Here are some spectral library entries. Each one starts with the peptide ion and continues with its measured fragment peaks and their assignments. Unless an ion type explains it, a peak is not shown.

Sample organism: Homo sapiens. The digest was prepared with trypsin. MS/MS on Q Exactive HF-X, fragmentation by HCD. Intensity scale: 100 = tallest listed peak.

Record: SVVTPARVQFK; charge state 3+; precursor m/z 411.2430
112.087 / 4% "imm. R-NH3",
120.081 / 7% "imm. F",
129.102 / 19% "y1-H2O+",
130.087 / 9% "y1-NH3+",
147.112 / 21% "y1+",
159.113 / 100% "a2+",
187.107 / 19% "b2+",
277.153 / 6% "y2-NH3+",
286.177 / 4% "b3+",
294.180 / 4% "y2+",
414.742 / 4% "y7-NH3++",
423.253 / 44% "y7++",
473.777 / 15% "y8++",
523.310 / 9% "y9++",
537.304 / 4% "b6-H2O+",
845.497 / 24% "y7+"
How sure: very strong

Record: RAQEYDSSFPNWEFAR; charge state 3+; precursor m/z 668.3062
159.091 / 5% "imm. W",
175.119 / 21% "y1+",
184.108 / 6% "int PN-CO",
212.102 / 16% "int PN",
279.096 / 5% "int YD",
356.201 / 5% "b3+",
393.224 / 12% "y3+",
451.709 / 8% "y7-NH3++",
460.224 / 30% "y7++",
485.238 / 15% "b4+",
522.266 / 13% "y4+",
533.755 / 5% "y8++",
648.307 / 7% "b5+",
708.346 / 23% "y5+",
763.335 / 20% "b6+",
822.385 / 24% "y6+",
832.346 / 6% "b7-H2O+",
850.361 / 6% "b7+",
902.410 / 9% "y7-NH3+",
909.400 / 7% "a8+",
919.432 / 100% "y7+",
937.398 / 32% "b8+",
1056.474 / 24% "a9+",
1066.504 / 5% "y8+",
1084.467 / 24% "b9+"
How sure: very strong

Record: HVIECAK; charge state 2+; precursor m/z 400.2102
72.081 / 30% "imm. V",
84.045 / 11% "imm. E-H2O",
84.081 / 91% "imm. K-NH3",
86.097 / 90% "imm. L/I",
101.108 / 6% "imm. K",
102.056 / 16% "imm. E",
110.072 / 100% "imm. H",
129.102 / 88% "y1-H2O+",
130.087 / 37% "y1-NH3+",
147.113 / 67% "y1+",
209.140 / 53% "a2+",
218.149 / 15% "y2+",
237.135 / 37% "b2+",
321.160 / 13% "y3+",
350.218 / 7% "b3+",
479.257 / 7% "b4+",
563.285 / 17% "y5+",
582.268 / 8% "b5+",
662.347 / 8% "y6+"
How sure: very strong

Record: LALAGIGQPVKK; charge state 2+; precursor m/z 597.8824
84.045 / 29% "imm. Q-NH3",
84.081 / 27% "imm. K-NH3",
86.097 / 100% "imm. L/I",
101.071 / 41% "imm. Q",
129.102 / 84% "y1-H2O+",
147.113 / 21% "y1+",
157.134 / 26% "a2+",
185.128 / 61% "b2+",
298.211 / 22% "b3+",
471.327 / 16% "y4+",
505.821 / 16% "y10++",
656.409 / 21% "y6+",
826.512 / 34% "y8+",
897.551 / 27% "y9+"
How sure: very strong